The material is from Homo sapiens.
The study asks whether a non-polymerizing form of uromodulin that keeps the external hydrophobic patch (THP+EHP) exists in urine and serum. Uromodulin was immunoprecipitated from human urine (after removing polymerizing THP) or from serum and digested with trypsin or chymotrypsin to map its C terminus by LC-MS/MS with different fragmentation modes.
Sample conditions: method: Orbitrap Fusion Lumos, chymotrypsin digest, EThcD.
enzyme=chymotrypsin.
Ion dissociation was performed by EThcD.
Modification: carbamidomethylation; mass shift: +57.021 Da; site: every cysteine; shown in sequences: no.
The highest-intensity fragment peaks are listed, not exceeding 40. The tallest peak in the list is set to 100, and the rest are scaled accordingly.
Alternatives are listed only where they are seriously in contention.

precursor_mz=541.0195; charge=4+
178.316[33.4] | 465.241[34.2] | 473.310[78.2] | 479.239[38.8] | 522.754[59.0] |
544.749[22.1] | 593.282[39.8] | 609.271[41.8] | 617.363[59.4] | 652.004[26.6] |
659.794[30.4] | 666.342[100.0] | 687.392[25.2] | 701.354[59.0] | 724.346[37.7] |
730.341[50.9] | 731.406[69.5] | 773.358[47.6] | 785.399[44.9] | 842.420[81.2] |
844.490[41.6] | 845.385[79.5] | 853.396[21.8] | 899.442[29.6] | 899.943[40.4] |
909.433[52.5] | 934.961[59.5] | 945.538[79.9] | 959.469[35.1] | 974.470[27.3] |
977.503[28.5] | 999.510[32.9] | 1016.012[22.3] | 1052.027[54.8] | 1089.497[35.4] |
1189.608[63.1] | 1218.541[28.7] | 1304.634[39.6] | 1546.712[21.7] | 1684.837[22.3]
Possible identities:
- DLVKSGNLTEDDKHNNAKY: 99%
Modifications: none
Molecular formula: C91H145N27O34
Precursor error: +1.9 ppm
Bonds covered: 15 of 18
Protein match: Plastin-3 (PLS3, P13797)
Precursor neutral mass: 2160.049 Da
Order taken from the database: D1-V3, S5-G6
Assignments: y12++ at 724.346 | y15++ at 853.396 | z4 at 479.239 | z5 at 593.282 | z6 at 730.341 | z9++ at 544.749 | z10++ at 609.271 | z11++ at 659.794 | z13++ at 773.358 | z15++ at 845.385 | z16++ at 909.433 | c4 at 473.310 | c6 at 617.363 | c7 at 731.406 | c8 at 844.490 | c9 at 945.538 | c11 at 1189.608 | c12 at 1304.634 | c14++ at 785.399 | c15++ at 842.420 | c16++ at 899.442 | c17++ at 934.961 | c18+++ at 666.342 | z8+H at 974.470 | z9+H at 1089.497 | z10+H at 1218.541 | z13+H at 1546.712 | c16++ 13C at 899.943